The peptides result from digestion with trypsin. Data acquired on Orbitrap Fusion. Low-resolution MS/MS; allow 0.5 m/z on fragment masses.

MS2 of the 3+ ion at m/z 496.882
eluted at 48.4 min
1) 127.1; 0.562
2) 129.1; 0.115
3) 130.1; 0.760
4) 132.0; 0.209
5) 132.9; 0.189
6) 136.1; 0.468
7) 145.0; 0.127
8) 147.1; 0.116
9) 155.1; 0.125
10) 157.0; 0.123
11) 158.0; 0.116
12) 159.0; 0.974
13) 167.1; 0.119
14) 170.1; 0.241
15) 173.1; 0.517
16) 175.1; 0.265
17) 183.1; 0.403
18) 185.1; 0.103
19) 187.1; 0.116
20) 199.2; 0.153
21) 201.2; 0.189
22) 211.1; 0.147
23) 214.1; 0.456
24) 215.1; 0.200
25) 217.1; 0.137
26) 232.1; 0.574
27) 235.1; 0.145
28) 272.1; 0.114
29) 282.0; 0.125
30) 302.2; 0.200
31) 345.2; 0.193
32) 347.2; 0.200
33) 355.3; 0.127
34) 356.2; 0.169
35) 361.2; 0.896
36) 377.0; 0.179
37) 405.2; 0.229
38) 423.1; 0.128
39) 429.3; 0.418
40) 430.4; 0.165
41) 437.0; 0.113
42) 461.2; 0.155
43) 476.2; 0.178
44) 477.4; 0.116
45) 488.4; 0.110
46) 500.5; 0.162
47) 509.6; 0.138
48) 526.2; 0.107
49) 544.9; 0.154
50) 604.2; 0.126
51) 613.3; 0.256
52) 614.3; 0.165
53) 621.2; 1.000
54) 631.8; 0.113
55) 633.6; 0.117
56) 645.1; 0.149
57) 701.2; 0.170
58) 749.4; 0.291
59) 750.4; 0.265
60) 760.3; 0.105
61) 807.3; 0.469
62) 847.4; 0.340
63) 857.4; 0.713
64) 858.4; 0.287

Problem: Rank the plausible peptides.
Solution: GDEVAC(+57.02)PFHDWR
How sure: high, 99%

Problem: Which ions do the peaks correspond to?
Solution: 159.0 immonium W, 361.2 y2+, 857.4 y6+, 173.1 b2+, 429.3 y6++, 858.4 y6+ isotope, 175.1 y1+, 613.3 y4+, 476.2 y3+, 356.2 b7-H2O++, 544.9 y8++, 509.6 y7++, 145.0 a2+, 155.1 b2-H2O+, 760.3 y5+

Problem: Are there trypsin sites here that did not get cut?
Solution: No.

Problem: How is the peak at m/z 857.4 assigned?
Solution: The identity of the m/z 857.4 peak is y6+: the last 6 residues (PFHDWR), charge 1+.

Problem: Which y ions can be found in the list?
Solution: y1, y2, y3, y4, y5, y6, y7 and y8.